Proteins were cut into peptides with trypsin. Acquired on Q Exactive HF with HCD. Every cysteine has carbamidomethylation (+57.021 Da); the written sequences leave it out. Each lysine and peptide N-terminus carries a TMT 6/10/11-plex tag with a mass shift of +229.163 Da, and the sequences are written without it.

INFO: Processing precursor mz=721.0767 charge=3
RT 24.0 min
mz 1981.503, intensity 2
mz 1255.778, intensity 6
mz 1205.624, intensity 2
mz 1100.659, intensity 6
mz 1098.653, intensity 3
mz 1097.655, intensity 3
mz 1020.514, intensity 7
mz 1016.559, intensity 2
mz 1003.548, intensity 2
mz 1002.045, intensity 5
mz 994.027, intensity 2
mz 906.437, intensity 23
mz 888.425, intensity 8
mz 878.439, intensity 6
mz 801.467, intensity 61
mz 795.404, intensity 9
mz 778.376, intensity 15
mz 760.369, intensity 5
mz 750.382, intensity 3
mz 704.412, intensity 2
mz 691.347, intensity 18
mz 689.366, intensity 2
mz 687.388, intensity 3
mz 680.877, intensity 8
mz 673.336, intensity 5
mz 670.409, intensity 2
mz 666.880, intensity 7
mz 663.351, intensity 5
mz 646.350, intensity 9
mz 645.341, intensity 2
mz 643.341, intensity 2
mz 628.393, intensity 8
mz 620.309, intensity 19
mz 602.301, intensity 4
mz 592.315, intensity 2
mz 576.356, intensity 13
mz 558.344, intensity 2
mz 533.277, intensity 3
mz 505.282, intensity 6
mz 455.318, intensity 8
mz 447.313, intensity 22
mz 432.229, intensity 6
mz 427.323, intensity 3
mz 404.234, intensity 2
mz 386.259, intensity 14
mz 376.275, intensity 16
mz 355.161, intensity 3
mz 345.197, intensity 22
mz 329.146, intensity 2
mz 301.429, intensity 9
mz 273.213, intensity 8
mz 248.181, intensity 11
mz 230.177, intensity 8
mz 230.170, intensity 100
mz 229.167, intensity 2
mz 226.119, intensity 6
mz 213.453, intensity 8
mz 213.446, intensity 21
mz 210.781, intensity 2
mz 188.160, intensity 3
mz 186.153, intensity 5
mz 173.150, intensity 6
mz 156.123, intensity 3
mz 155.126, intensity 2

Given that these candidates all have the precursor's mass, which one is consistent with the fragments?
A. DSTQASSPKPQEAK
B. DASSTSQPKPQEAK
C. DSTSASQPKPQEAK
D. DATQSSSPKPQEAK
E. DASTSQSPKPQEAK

Answer C: DSTSASQPKPQEAK. The number of matched b and y ions is 12 for A, 12 for B, 15 for C, 11 for D and 11 for E.

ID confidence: confident
Marked peaks: 226.119 = int(QP); 230.170 = whole tag; 329.146 = int(QEA); 345.197 = b1; 355.161 = int(PQE); 376.275 = y1; 404.234 = a2; 427.323 = int(PK-CO); 432.229 = b2; 447.313 = y2; 455.318 = int(PK); 505.282 = a3; 533.277 = b3; 558.344 = y3-H2O; 576.356 = y3; 592.315 = a4; 602.301 = b4-H2O; 620.309 = b4; 628.393 = y7++; 663.351 = a5; 670.409 = int(SQPK); 673.336 = b5-H2O; 680.877 = b9++; 687.388 = y4-NH3; 691.347 = b5; 704.412 = y4; 750.382 = a6; 760.369 = b6-H2O; 778.376 = b6; 801.467 = y5; 878.439 = a7; 888.425 = b7-H2O; 906.437 = b7; 1255.778 = y7